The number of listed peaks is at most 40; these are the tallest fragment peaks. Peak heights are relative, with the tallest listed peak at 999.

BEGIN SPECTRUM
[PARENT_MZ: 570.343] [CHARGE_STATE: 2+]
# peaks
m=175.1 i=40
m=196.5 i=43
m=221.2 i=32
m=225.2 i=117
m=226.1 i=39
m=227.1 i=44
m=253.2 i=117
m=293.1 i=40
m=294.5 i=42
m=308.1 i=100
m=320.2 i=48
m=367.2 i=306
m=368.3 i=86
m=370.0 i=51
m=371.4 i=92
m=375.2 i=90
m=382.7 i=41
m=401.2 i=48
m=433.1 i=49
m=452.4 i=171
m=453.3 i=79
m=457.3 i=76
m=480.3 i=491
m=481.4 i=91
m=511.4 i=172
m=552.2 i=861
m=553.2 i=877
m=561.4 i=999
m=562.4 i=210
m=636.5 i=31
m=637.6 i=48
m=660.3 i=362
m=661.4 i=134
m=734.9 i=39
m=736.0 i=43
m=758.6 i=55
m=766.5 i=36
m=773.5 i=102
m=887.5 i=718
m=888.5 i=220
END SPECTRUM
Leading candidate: [Delta:H(2)C(2)]-LINLVGESLR
Certainty: probable
Other candidates: none in contention
Mods: an acetaldehyde adduct on the N-terminus; Calculated mass: 1138.6710 Da; Cleavages seen: 6 of 9; Source protein: Large proline-rich protein BAG6 (BAG6, P46379); Location: 322-331; Protein's organism: Homo sapiens; Precursor neutral mass: 1138.671 Da; Order not shown by the fragments: L1-I2, V5-G6, S8-L9
Assigned peaks: 175.1 y1, 375.2 y3, 660.3 y6, 773.5 y7, 887.5 y8, 253.2 b2, 367.2 b3, 480.3 b4, 636.5 b6, 225.2 a2, 452.4 a4, 368.3 b3+i, 481.4 b4+i, 661.4 y6+i, 888.5 y8+i

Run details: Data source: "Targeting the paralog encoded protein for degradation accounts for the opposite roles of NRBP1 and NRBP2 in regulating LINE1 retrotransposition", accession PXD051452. Species sampled: Homo sapiens. The sample: strain: MCF-7; material: cells; extract: immunoprecipitate, in-gel trypsin digest. For digestion, trypsin was used. The fragment scans are low resolution (about ±0.5 m/z).